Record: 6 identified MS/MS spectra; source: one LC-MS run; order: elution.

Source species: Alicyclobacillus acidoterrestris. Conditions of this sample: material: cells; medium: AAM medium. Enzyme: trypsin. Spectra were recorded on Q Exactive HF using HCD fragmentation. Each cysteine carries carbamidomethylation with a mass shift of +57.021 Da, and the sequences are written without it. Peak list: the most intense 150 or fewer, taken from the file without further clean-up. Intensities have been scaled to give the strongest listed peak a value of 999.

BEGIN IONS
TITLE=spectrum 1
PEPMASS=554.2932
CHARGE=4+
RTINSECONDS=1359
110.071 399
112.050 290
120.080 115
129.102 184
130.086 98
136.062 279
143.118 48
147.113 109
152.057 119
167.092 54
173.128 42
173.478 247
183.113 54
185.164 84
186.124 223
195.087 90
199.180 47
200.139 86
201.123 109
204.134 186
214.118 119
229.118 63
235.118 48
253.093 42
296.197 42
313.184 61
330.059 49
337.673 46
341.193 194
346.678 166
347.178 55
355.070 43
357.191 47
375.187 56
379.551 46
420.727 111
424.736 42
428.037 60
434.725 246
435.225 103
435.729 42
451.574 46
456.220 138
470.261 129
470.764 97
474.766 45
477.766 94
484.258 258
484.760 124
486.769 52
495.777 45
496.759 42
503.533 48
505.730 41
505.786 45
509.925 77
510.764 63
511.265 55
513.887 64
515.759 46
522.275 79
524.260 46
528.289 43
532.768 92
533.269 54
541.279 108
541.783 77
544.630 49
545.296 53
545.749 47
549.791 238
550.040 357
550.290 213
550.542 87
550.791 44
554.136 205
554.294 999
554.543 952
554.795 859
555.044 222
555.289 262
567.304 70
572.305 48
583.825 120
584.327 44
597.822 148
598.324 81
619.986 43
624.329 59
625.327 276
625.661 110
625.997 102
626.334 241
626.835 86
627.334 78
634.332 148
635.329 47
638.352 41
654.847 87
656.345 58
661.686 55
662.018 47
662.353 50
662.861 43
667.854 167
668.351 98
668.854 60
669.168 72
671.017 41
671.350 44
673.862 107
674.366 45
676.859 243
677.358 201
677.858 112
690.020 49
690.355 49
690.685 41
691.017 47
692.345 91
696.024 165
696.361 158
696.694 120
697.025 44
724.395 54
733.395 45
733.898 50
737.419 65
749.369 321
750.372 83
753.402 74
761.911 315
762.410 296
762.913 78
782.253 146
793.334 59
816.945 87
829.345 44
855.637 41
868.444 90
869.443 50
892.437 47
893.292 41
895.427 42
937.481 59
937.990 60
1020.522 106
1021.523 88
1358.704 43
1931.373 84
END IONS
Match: FDRSKPHVNIGTIGHVDHGK, probability 0.99
Monoisotopic mass: 2213.1454 Da
Measured neutral mass: 2213.144 Da
Ion assignments: 147.113: y1, 204.134: y2, 341.193: y3, 456.220: y4, 692.345: y6, 346.678: y6++, 749.369: y7, 375.187: y7++, 1020.522: y10, 510.764: y10++, 567.304: y11++, 624.329: y12++, 673.862: y13++, 634.332: b5, 868.444: b7, 434.725: b7++, 484.258: b8++, 541.279: b9++, 597.822: b10++, 676.859: b12++, 451.574: b12+++, 733.395: b13++, 761.911: b14++, 937.481: b17++, 625.327: b17+++, 671.017: b18+++, 690.020: b19+++, 129.102: y1-H2O, 130.086: y1-NH3, 186.124: y2-H2O, 337.673: y6-H2O++, 357.191: b6-H2O++, 532.768: b9-NH3++, 667.854: b12-H2O++, 724.395: b13-H2O++, 753.402: b14-NH3++, 549.791: precursor-H2O++++, 550.040: precursor-NH3++++, 554.294: precursor++++, 167.092: internal GH-CO, 195.087: internal GH, 214.118: internal VN, 235.118: internal PH, 253.093: internal DH, 313.184: internal SKP, 110.071: immonium H, 120.080: immonium F, 347.178: y6++ M+1, 435.225: b7++ M+1, 435.729: b7++ M+2, 484.760: b8++ M+1, 511.265: y10++ M+1, 533.269: b9-NH3++ M+1, 541.783: b9++ M+1, 550.290: precursor-NH3++++ M+1, 550.542: precursor-NH3++++ M+2, 550.791: precursor-NH3++++ M+3, 554.543: precursor++++ M+1, 554.795: precursor++++ M+2, 555.044: precursor++++ M+3, 598.324: b10++ M+1, 625.661: b17+++ M+1, 625.997: b17+++ M+2, 668.351: b12-H2O++ M+1, 668.854: b12-H2O++ M+2, 671.350: b18+++ M+1, 674.366: y13++ M+1, 677.358: b12++ M+1, 677.858: b12++ M+2, 690.355: b19+++ M+1, 690.685: b19+++ M+2, 691.017: b19+++ M+3, 733.898: b13++ M+1, 750.372: y7 M+1, 762.410: b14++ M+1, 762.913: b14++ M+2, 869.443: b7 M+1, 937.990: b17++ M+1, 1021.523: y10 M+1

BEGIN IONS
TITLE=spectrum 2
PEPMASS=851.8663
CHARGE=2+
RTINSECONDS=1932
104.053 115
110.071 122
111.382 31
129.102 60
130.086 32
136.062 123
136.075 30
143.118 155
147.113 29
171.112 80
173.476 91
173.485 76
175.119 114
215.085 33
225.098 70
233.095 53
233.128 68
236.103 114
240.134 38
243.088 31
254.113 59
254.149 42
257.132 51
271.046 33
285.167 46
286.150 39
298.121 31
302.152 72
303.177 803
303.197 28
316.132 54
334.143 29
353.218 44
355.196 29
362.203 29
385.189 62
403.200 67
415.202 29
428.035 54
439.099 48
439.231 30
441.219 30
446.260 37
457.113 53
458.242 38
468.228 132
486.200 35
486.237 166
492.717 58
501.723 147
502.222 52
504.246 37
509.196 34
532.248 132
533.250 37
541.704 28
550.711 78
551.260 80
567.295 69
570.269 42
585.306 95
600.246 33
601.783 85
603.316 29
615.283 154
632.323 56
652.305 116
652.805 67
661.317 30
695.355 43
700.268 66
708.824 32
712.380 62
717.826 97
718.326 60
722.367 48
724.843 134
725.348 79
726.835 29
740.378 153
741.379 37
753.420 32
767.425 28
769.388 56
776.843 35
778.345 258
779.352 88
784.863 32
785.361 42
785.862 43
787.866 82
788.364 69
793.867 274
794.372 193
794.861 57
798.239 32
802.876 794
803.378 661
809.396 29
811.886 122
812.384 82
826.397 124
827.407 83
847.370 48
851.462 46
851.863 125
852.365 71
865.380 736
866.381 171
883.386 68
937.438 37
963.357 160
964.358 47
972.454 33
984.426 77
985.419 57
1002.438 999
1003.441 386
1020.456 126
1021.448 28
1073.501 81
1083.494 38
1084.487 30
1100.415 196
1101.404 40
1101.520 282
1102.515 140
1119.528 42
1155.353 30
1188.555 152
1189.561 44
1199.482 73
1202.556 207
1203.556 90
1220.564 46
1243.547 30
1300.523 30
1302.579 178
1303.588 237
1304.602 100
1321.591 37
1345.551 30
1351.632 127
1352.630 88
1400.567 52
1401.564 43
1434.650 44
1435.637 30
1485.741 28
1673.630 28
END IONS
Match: GLMTTVHSYT[Phospho]NDQR, probability 0.99
Monoisotopic mass: 1701.7182 Da
Measured neutral mass: 1701.718 Da
Ion assignments: 175.119: y1, 303.177: y2, 532.248: y4, 963.357: y7, 1100.415: y8, 550.711: y8++, 1199.482: y9, 600.246: y9++, 1300.523: y10, 171.112: b2, 302.152: b3, 403.200: b4, 504.246: b5, 603.316: b6, 740.378: b7, 285.167: y2-H2O, 286.150: y2-NH3, 615.283: y5-H3PO4, 778.345: y6-H3PO4, 865.380: y7-H3PO4, 1002.438: y8-H3PO4, 501.723: y8-H3PO4++, 541.704: y8-H2O++, 551.260: y9-H3PO4++, 1202.556: y10-H3PO4, 601.783: y10-H3PO4++, 652.305: y11-H3PO4++, 1434.650: y12-H3PO4, 717.826: y12-H3PO4++, 385.189: b4-H2O, 486.237: b5-H2O, 585.306: b6-H2O, 722.367: b7-H2O, 809.396: b8-H2O, 972.454: b9-H2O, 1073.501: b10-H3PO4, 1302.579: b12-H3PO4, 143.118: a2, 712.380: a7, 802.876: precursor-H3PO4++, 851.863: precursor++, 215.085: internal MT-H2O, 225.098: internal HS, 233.095: internal MT, 316.132: internal MTT-H2O, 334.143: internal MTT, 439.231: internal TTVH, 104.053: immonium M, 110.071: immonium H, 136.075: immonium Y, 502.222: y8-H3PO4++ M+1, 533.250: y4 M+1, 652.805: y11-H3PO4++ M+1, 718.326: y12-H3PO4++ M+1, 741.379: b7 M+1, 779.352: y6-H3PO4 M+1, 803.378: precursor-H3PO4++ M+1, 852.365: precursor++ M+1, 866.381: y7-H3PO4 M+1, 964.358: y7 M+1, 1003.441: y8-H3PO4 M+1, 1203.556: y10-H3PO4 M+1, 1303.588: b12-H3PO4 M+1, 1304.602: b12-H3PO4 M+2

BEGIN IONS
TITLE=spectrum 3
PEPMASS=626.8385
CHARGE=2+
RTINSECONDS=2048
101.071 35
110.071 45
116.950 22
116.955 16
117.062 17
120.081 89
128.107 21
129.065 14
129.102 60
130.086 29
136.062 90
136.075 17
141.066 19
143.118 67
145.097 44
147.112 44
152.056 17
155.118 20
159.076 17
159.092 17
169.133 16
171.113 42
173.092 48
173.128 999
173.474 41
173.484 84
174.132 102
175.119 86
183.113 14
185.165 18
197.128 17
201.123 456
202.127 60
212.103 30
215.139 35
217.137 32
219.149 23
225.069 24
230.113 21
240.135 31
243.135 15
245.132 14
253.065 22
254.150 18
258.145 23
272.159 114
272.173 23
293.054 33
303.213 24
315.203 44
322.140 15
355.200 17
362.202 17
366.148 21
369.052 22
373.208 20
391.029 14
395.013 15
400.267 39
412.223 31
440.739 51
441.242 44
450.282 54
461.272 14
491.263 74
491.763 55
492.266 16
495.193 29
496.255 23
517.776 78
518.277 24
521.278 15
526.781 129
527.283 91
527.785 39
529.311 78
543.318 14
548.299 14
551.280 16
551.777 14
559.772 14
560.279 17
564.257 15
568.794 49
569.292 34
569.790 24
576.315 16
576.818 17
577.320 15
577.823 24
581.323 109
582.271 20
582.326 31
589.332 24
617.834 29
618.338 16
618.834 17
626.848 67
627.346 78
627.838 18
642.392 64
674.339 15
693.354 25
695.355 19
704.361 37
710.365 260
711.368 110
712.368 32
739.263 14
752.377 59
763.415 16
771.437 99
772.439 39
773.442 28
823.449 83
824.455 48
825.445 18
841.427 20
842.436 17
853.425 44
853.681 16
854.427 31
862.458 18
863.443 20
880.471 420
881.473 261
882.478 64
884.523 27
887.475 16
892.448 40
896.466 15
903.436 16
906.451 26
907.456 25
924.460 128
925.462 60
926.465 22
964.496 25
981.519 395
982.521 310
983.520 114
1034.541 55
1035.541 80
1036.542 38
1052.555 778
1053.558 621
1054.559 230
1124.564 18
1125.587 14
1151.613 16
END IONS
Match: TVATGIEMFRK, probability 0.99
Monoisotopic mass: 1251.6645 Da
Measured neutral mass: 1251.662 Da
Ion assignments: 147.112: y1, 303.213: y2, 450.282: y3, 581.323: y4, 710.365: y5, 823.449: y6, 412.223: y6++, 880.471: y7, 440.739: y7++, 981.519: y8, 491.263: y8++, 1052.555: y9, 526.781: y9++, 1151.613: y10, 576.315: y10++, 201.123: b2, 272.159: b3, 373.208: b4, 543.318: b6, 129.102: y1-H2O, 130.086: y1-NH3, 862.458: y7-H2O, 863.443: y7-NH3, 964.496: y8-NH3, 1034.541: y9-H2O, 517.776: y9-H2O++, 183.113: b2-H2O, 254.150: b3-H2O, 355.200: b4-H2O, 173.128: a2, 617.834: precursor-H2O++, 141.066: internal TG-H2O, 143.118: internal VA-CO, 145.097: internal AT-CO, 159.076: internal TG, 171.113: internal VA, 173.092: internal AT, 212.103: internal ATG-H2O, 215.139: internal IE-CO, 230.113: internal ATG, 243.135: internal IE, 564.257: internal EMFR, 120.081: immonium F, 174.132: a2 M+1, 202.127: b2 M+1, 441.242: y7++ M+1, 491.763: y8++ M+1, 492.266: y8++ M+2, 518.277: y9-H2O++ M+1, 527.283: y9++ M+1, 527.785: y9++ M+2, 576.818: y10++ M+1, 577.320: y10++ M+2, 582.326: y4 M+1, 618.338: precursor-H2O++ M+1, 618.834: precursor-H2O++ M+2, 711.368: y5 M+1, 712.368: y5 M+2, 824.455: y6 M+1, 881.473: y7 M+1, 882.478: y7 M+2, 982.521: y8 M+1, 983.520: y8 M+2, 1053.558: y9 M+1, 1054.559: y9 M+2

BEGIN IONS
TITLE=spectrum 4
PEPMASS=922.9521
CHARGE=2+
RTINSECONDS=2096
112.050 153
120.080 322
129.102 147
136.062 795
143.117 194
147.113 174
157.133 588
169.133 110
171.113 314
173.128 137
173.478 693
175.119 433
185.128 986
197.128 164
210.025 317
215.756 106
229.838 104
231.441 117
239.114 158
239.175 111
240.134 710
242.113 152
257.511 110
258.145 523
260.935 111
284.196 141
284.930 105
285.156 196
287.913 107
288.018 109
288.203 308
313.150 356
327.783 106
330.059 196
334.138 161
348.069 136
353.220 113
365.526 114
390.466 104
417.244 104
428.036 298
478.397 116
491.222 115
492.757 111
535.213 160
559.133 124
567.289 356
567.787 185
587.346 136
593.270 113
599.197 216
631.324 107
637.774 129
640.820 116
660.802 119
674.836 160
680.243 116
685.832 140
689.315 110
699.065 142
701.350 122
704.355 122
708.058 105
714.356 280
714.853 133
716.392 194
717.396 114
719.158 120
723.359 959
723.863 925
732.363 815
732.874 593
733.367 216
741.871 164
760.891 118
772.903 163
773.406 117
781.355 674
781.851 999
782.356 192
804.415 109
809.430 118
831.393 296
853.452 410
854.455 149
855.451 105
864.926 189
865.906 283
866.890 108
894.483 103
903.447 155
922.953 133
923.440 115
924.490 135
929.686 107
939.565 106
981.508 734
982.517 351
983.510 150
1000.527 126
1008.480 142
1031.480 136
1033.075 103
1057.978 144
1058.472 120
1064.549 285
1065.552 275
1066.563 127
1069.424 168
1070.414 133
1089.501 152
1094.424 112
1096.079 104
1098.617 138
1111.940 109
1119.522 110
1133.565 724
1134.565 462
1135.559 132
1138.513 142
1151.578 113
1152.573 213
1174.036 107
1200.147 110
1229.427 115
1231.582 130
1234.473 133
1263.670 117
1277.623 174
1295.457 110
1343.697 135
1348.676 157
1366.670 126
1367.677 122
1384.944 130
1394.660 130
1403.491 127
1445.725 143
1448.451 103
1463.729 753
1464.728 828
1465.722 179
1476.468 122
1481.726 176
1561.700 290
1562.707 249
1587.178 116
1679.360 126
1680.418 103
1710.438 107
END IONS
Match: AIVPSGAST[Phospho]GAHEAVELR, probability 0.85; alternatively AIVPSGAS[Phospho]TGAHEAVELR, probability 0.10
These differ only in where the modification sits.
Monoisotopic mass: 1843.8829 Da
Measured neutral mass: 1843.890 Da
Ion assignments, assuming the first: 175.119: y1, 288.203: y2, 417.244: y3, 587.346: y5, 716.392: y6, 853.452: y7, 981.508: y9, 660.802: y12++, 689.315: y13++, 1561.700: y15, 781.355: y15++, 185.128: b2, 284.196: b3, 1064.549: y10-H3PO4, 1151.578: y11-H3PO4, 1366.670: y14-H3PO4, 1463.729: y15-H3PO4, 732.363: y15-H3PO4++, 157.133: a2, 922.953: precursor++, 242.113: internal PSG, 313.150: internal PSGA, 717.396: y6 M+1, 781.851: y15++ M+1, 782.356: y15++ M+2, 854.455: y7 M+1, 855.451: y7 M+2, 982.517: y9 M+1, 1065.552: y10-H3PO4 M+1, 1066.563: y10-H3PO4 M+2, 1367.677: y14-H3PO4 M+1, 1464.728: y15-H3PO4 M+1, 1465.722: y15-H3PO4 M+2, 1562.707: y15 M+1

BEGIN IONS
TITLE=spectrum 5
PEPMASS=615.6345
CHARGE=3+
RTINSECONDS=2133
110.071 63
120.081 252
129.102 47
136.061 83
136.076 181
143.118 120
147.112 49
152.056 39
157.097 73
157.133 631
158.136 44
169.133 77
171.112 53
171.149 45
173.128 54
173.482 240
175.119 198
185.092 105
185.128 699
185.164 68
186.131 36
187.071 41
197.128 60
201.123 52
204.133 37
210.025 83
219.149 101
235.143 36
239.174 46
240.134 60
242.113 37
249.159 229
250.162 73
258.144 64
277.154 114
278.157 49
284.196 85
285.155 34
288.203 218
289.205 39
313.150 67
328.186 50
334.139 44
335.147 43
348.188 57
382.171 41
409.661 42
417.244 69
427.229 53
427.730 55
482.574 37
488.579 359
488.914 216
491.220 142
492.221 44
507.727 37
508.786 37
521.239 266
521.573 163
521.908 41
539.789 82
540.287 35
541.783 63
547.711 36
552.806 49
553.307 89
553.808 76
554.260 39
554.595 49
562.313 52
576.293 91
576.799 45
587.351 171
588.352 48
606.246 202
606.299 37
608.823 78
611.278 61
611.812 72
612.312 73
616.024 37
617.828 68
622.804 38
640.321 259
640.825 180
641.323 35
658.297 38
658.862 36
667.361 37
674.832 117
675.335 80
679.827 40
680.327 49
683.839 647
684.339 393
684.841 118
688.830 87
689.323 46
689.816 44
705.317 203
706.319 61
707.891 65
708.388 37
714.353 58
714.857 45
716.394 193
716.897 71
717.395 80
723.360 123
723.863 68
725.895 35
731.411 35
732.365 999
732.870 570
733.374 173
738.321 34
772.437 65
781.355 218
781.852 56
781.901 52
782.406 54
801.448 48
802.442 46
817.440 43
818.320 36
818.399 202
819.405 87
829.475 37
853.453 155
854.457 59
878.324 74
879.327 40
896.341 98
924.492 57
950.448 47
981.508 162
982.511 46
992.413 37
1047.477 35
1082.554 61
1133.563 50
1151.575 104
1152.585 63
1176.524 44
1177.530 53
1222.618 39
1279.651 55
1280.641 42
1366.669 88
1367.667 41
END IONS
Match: AIVPSGAS[Phospho]TGAHEAVELR, probability 0.99
Monoisotopic mass: 1843.8829 Da
Measured neutral mass: 1843.882 Da
Ion assignments: 175.119: y1, 288.203: y2, 417.244: y3, 587.351: y5, 716.394: y6, 853.453: y7, 427.229: y7++, 924.492: y8, 981.508: y9, 1082.554: y10, 541.783: y10++, 781.355: y15++, 521.239: y15+++, 554.260: y16+++, 185.128: b2, 284.196: b3, 1151.575: y11-H3PO4, 576.293: y11-H3PO4++, 1222.618: y12-H3PO4, 611.812: y12-H3PO4++, 640.321: y13-H3PO4++, 1366.669: y14-H3PO4, 683.839: y14-H3PO4++, 732.365: y15-H3PO4++, 781.901: y16-H3PO4++, 157.133: a2, 143.118: internal AV-CO, 157.097: internal PS-CO, 169.133: internal VP-CO, 171.112: internal AV, 185.092: internal PS, 197.128: internal VP, 242.113: internal PSG, 313.150: internal PSGA, 110.071: immonium H, 158.136: a2 M+1, 186.131: b2 M+1, 289.205: y2 M+1, 427.730: y7++ M+1, 521.573: y15+++ M+1, 521.908: y15+++ M+2, 554.595: y16+++ M+1, 576.799: y11-H3PO4++ M+1, 588.352: y5 M+1, 612.312: y12-H3PO4++ M+1, 640.825: y13-H3PO4++ M+1, 641.323: y13-H3PO4++ M+2, 684.339: y14-H3PO4++ M+1, 684.841: y14-H3PO4++ M+2, 717.395: y6 M+1, 732.870: y15-H3PO4++ M+1, 733.374: y15-H3PO4++ M+2, 781.852: y15++ M+1, 782.406: y16-H3PO4++ M+1, 854.457: y7 M+1, 982.511: y9 M+1, 1152.585: y11-H3PO4 M+1, 1367.667: y14-H3PO4 M+1

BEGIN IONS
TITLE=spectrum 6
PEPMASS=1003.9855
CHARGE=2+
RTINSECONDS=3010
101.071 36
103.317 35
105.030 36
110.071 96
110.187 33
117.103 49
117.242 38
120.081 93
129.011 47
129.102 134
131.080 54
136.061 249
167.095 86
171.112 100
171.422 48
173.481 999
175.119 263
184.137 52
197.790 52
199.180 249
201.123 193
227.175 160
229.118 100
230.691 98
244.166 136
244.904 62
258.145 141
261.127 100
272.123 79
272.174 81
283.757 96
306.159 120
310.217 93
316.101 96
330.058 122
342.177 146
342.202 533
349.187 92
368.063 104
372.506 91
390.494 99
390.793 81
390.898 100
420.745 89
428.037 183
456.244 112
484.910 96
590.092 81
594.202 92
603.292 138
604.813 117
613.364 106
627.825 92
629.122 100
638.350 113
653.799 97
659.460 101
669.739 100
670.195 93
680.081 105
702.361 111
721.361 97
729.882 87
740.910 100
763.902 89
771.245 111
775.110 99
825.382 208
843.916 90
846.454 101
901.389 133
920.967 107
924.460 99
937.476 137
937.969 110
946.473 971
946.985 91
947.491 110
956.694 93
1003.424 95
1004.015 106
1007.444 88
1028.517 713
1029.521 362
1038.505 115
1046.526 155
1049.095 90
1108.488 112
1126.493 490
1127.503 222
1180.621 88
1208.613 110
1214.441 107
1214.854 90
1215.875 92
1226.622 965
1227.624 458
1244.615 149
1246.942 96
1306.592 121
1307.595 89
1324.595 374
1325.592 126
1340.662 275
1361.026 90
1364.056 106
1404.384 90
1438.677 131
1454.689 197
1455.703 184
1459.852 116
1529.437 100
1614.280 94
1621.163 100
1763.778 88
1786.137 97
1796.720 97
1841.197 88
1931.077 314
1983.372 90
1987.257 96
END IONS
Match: LIDINNPTPQTVDS[Phospho]LMR, probability 0.99
Monoisotopic mass: 2005.9544 Da
Measured neutral mass: 2005.956 Da
Ion assignments: 175.119: y1, 306.159: y2, 901.389: y7, 1126.493: y9, 1324.595: y11, 227.175: b2, 342.202: b3, 603.292: y5-H3PO4, 702.361: y6-H3PO4, 1028.517: y9-H3PO4, 1108.488: y9-H2O, 1226.622: y11-H3PO4, 1306.592: y11-H2O, 653.799: y11-H2O++, 1340.662: y12-H3PO4, 1763.778: y15-NH3, 199.180: a2, 342.177: internal INN, 456.244: internal IDIN, 101.071: immonium Q, 1029.521: y9-H3PO4 M+1, 1127.503: y9 M+1, 1227.624: y11-H3PO4 M+1, 1307.595: y11-H2O M+1, 1325.592: y11 M+1